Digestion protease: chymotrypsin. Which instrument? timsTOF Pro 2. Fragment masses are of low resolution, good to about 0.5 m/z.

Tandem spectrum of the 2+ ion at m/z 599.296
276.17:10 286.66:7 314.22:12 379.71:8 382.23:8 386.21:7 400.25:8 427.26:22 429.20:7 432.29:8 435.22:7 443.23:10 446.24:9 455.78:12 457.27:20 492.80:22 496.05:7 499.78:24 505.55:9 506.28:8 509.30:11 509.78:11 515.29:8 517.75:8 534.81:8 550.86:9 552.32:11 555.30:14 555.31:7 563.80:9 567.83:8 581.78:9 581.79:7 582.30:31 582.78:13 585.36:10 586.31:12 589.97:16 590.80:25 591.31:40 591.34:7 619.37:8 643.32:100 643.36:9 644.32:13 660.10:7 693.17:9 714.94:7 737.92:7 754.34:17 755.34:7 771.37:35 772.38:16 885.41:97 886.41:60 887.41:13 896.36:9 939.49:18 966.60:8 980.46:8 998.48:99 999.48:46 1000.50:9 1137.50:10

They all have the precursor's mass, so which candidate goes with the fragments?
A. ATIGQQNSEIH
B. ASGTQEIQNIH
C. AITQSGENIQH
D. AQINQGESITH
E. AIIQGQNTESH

Answer: D
Matches among the b and y ions: 2 for A, 1 for B, 2 for C, 12 for D and 4 for E.

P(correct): 99%
Assigned peaks: 643.32 is y6, 998.48 is y9, 885.41 is y8, 886.41 is y8 13C, 999.48 is y9 13C, 771.37 is y7, 499.78 is y9++, 427.26 is b4, 457.27 is y4, 754.34 is y7-NH3, 772.38 is y7 13C, 555.30 is b5, 586.31 is y5, 443.23 is y8++, 563.80 is y10++, 980.46 is y9-H2O, 755.34 is y7-NH3 13C, 386.21 is y7++